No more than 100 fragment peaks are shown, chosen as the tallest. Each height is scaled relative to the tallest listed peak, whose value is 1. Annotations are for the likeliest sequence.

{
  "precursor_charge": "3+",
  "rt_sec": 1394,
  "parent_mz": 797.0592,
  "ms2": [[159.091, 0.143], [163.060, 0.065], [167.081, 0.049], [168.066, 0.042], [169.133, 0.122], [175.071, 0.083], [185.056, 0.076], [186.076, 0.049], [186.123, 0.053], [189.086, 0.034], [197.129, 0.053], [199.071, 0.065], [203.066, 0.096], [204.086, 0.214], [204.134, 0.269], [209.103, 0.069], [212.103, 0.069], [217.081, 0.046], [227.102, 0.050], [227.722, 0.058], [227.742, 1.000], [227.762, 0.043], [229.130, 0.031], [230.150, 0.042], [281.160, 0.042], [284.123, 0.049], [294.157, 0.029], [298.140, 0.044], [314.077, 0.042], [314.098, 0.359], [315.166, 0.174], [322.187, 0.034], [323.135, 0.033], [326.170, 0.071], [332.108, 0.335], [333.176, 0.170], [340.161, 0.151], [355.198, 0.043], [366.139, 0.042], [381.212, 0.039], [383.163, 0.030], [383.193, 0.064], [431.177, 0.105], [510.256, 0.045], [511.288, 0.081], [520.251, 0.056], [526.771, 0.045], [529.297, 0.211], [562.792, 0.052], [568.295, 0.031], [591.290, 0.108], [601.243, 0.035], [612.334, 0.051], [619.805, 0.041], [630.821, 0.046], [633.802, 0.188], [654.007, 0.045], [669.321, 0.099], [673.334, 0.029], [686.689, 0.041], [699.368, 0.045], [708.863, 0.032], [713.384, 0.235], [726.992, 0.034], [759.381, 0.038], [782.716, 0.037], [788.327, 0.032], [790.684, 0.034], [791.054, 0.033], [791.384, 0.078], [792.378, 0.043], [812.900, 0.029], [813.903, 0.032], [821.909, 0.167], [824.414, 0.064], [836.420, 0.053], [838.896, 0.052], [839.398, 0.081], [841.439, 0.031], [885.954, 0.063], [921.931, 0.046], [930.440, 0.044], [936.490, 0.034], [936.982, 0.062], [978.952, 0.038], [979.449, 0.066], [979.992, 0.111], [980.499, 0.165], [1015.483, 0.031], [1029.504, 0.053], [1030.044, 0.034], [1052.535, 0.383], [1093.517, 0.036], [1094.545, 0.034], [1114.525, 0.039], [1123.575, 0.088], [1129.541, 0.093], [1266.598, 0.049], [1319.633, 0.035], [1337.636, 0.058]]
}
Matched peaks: 1052.535 -> y10 | 314.098 -> b3-18 | 332.108 -> b3 | 204.134 -> y2 | 713.384 -> y7 | 529.297 -> y5 | 633.802 -> b12^2 | 315.166 -> y3-18 | 333.176 -> y3 | 821.909 -> y16^2 | 980.499 -> y19^2 iso1 | 340.161 -> int PNQ | 169.133 -> int PV-28 | 979.992 -> y19^2 | 591.290 -> int PEGVHA | 431.177 -> b4 | 669.321 -> b13^2 | 203.066 -> b2 | 1129.541 -> b11 | 1123.575 -> y11 | 175.071 -> a2 | 839.398 -> b16^2 iso1 | 511.288 -> y5-18 | 791.384 -> precursor-17^3 | 185.056 -> b2-18 | 326.170 -> int PVE | 212.103 -> int PN | 209.103 -> int HA | 199.071 -> int SE-18 | 383.193 -> int PEGV | 824.414 -> y8-17 | 885.954 -> y17^2 | 1337.636 -> b13 | 520.251 -> int PEGVH | 186.123 -> y2-18 | 197.129 -> int PV | 838.896 -> b16^2 | 227.102 -> int PE | 284.123 -> int PEG | 1266.598 -> b12 | 630.821 -> y12^2 | 921.931 -> b18-18^2 | 217.081 -> int SE | 510.256 -> int PSPVE | 526.771 -> y10^2 | 355.198 -> int KPE | 230.150 -> int TK | 686.689 -> y20^3 | 381.212 -> int PSPV | 1093.517 -> b21^2 | 1319.633 -> b13-18 | 601.243 -> b6-18 | 936.490 -> y18^2 | 189.086 -> int ST | 791.054 -> precursor-18^3 | 708.863 -> y14^2 | 841.439 -> y8 | 812.900 -> y16-18^2 | 294.157 -> int GVH
Best match: DSEVSTKPEGVHAPNQPSPVEGK
Est. probability: 99%
Lower-ranked matches: nothing close
Mods: none | Chemical formula: C101H161N29O38 | Monoisotopic mass: 2388.1557 Da | Error: +0.0 ppm | Matched intensity: 66% | Bonds covered: 15 of 22 | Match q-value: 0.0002

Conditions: The digesting enzyme was trypsin. Fragmentation type: HCD.